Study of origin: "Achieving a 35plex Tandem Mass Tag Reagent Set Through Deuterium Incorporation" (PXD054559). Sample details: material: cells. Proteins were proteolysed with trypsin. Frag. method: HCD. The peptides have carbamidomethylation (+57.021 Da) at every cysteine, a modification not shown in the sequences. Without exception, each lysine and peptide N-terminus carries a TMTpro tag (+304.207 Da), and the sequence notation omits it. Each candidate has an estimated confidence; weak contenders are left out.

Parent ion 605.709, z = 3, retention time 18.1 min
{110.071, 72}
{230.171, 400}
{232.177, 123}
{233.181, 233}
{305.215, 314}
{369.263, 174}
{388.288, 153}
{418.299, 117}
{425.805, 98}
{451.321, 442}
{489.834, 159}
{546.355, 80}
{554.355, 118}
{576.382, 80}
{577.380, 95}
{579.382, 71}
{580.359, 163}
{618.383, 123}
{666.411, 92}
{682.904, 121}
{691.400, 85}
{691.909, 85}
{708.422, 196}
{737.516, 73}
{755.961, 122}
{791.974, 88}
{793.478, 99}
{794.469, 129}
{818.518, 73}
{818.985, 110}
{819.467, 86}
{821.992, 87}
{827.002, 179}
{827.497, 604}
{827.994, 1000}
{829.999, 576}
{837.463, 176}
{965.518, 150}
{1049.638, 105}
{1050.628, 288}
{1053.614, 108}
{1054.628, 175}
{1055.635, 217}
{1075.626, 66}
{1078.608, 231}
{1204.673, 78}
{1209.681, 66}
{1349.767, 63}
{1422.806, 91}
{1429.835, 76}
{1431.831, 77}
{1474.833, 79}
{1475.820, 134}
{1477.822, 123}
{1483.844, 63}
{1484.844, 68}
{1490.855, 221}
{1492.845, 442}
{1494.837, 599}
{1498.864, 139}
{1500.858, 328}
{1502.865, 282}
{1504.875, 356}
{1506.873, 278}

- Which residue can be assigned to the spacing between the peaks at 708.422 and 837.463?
  Gap of 129.041 observed, consistent with residue mass 129.043 for glutamate (E).

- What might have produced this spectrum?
  KLQEQEK
Match confidence: almost certain

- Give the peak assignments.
  451.321 is y1; 305.215 is tag ion; 1078.608 is y6; 708.422 is y3; 837.463 is y4; 369.263 is b1^2+; 580.359 is y2; 489.834 is b3^2+; 965.518 is y5; 618.383 is b5^2+; 682.904 is b6^2+; 554.355 is b4^2+; 425.805 is b2^2+; 691.400 is y3-NH3; 737.516 is b1

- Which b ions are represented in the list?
  b1, b2, b3, b4, b5 and b6.

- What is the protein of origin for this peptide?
  Sperm-associated antigen 7 (SPAG7, O75391), residues 36 to 42; number of other genes with the same peptide: 1.

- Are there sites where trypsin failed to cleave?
  1, namely after K1.